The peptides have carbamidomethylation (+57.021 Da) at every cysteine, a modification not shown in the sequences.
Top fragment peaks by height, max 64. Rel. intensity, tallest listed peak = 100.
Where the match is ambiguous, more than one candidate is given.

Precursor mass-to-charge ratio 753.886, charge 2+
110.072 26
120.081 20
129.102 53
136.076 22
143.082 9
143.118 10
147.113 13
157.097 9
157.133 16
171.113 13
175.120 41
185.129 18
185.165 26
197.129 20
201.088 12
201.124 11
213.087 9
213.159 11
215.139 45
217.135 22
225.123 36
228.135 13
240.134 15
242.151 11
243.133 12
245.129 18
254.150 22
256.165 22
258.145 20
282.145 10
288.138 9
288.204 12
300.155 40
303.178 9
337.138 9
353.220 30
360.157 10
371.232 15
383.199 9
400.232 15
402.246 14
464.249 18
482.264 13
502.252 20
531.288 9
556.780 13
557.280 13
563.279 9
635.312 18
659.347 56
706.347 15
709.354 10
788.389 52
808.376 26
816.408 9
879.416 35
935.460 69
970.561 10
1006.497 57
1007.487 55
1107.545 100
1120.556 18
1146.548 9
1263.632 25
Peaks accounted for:
y(1) +R	175.120
y(3) +GA	303.178
y(4) +P	400.232
y(8)	808.376
y(9) +A	879.416
y(10) +Q	1007.487
y(11) +L	1120.556
b(2) +VG	157.097
b(3) +V	256.165
b(11)	1107.545
y(4)-NH3	383.199
a(2)	129.102
int. GVM	288.138
Y immonium	136.076
Interpretation: VGVMLQAGGMYPGAR (confidence 90%)
Formula: C65H107N19O18S2
Bonds covered: 9 of 14
Order taken from the database: V1-G2, G8-Y11, G13-A14
Likely co-fragmented peptide: ELGVTAFEGAEVQR (2+), giving b(2) 243.133, b(3) 300.155, y(3) 402.246, y(4) 531.288, y(6) 659.347, y(7) 788.389, y(8) 935.460, y(9) 1006.497, y(12) 1263.632

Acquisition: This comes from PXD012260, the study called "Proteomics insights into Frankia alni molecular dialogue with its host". Sample: Frankia alni ACN14a. The peptides come from proteins digested with trypsin. The instrument was Q Exactive.